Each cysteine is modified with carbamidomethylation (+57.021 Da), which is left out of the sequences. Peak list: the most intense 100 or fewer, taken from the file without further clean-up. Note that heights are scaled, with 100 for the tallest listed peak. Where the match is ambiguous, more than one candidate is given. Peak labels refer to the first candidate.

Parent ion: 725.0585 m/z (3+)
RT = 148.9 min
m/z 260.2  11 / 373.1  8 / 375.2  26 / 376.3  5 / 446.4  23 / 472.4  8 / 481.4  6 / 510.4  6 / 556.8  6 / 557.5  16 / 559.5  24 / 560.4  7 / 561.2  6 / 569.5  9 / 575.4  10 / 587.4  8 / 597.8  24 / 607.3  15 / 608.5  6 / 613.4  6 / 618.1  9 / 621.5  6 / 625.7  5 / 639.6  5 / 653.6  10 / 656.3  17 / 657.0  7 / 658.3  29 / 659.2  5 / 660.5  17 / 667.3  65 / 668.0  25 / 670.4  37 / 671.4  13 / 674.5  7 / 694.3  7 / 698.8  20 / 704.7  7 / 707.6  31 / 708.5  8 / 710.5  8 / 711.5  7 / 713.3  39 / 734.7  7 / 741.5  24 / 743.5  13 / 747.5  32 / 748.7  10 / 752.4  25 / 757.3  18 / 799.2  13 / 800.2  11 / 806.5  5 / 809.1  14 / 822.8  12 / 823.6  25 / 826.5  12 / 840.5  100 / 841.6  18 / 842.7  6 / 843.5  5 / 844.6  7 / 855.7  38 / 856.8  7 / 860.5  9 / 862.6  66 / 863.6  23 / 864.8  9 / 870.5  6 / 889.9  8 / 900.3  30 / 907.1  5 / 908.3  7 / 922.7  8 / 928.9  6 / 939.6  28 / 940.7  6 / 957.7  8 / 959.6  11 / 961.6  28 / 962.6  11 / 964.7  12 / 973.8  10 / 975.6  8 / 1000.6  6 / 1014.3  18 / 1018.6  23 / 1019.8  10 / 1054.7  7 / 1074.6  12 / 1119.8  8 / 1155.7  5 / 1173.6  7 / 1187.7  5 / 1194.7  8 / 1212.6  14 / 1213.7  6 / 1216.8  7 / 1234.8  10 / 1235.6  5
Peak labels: 840.5 = b8 | 862.6 = y8 | 667.3 = y13^2+ | 855.7 = b17-18^2+ | 670.4 = b6 | 747.5 = y7 | 900.3 = b18^2+ | 939.6 = b9 | 961.6 = y9 | 375.2 = y3 | 752.4 = y15^2+ | 559.5 = y5 | 741.5 = b7 | 1018.6 = y10 | 446.4 = y4 | 863.6 = y8 isotope | 841.6 = b8 isotope | 1014.3 = b20^2+ | 660.5 = y6 | 557.5 = b5 | 607.3 = b12^2+ | 809.1 = y16^2+ | 799.2 = b16-18^2+ | 671.4 = b6 isotope | 964.7 = y19-18^2+ | 260.2 = y2 | 962.6 = y9 isotope | 973.8 = y19^2+ | 748.7 = y7 isotope | 1019.8 = y10 isotope | 1234.8 = y12 | 569.5 = b11-18^2+ | 618.1 = y12^2+ | 957.7 = b19^2+ | 1194.7 = b12-18 | 1119.8 = y11 | 1054.7 = b10 | 844.6 = y8-18 | 1000.6 = y10-18 | 940.7 = b9 isotope | 481.4 = y9^2+ | 1235.6 = y12 isotope | 907.1 = y18-18^2+ | 1155.7 = b11 | 376.3 = y3 isotope
Assignment: LNDTLIAVVDTGVDSTLADLK
Conf.: very high
Runners-up: none in contention
Theoretical neutral mass: 2172.1525 Da; Explained intensity: 60%; Cleavages seen: 17 of 20; Protein's organism: Bacillus subtilis; Observed mass: 2172.154 Da

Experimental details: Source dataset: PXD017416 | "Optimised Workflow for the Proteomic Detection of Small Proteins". The biological material was derived from Bacillus subtilis subsp. subtilis str. 168. Enzyme: trypsin. Fragmentation was carried out by CID. Fragment tolerance: 0.5 m/z.